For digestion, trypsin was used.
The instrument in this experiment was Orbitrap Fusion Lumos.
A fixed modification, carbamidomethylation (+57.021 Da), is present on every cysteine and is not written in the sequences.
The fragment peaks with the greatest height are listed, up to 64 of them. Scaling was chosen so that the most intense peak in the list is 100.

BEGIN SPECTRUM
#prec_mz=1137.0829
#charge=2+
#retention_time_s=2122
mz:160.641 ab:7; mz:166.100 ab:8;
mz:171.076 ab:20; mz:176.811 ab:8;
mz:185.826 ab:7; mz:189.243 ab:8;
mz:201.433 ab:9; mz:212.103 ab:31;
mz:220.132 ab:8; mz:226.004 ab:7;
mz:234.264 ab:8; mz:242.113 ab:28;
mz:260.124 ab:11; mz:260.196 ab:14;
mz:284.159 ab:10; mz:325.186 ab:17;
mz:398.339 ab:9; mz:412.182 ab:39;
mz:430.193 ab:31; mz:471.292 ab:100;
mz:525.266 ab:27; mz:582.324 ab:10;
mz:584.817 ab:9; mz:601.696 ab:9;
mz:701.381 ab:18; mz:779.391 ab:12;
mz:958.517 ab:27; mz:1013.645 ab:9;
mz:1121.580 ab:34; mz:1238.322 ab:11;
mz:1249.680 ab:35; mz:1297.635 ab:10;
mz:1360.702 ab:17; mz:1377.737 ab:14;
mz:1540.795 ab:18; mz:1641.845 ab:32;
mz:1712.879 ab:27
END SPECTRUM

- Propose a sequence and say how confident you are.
  STASTIATYQKYGSLTEPNIK (firm)

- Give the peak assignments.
  171.08 is b2-H2O+ | 212.10 is int(PN) | 242.11 is b3-H2O+ | 260.12 is b3+ | 260.20 is y2+ | 325.19 is int(PNI) | 430.19 is b5-H2O+ | 471.29 is y4+ | 582.32 is y5-H2O+ | 701.38 is y6+ | 958.52 is y9+ | 1121.58 is y10+ | 1249.68 is y11+ | 1297.64 is b12-H2O+ | 1360.70 is y12-NH3+ | 1377.74 is y12+ | 1540.80 is y13+ | 1641.85 is y14+ | 1712.88 is y15+

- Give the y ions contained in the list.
  y2, y4, y6, y9, y10, y11, y12, y13, y14 and y15.

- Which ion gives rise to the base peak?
  What appears at m/z 471.292 is y4+, namely the last 4 residues (PNIK), charge 1+.

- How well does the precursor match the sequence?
  The theoretical m/z is 1137.0866, which gives an error of -3.3 ppm.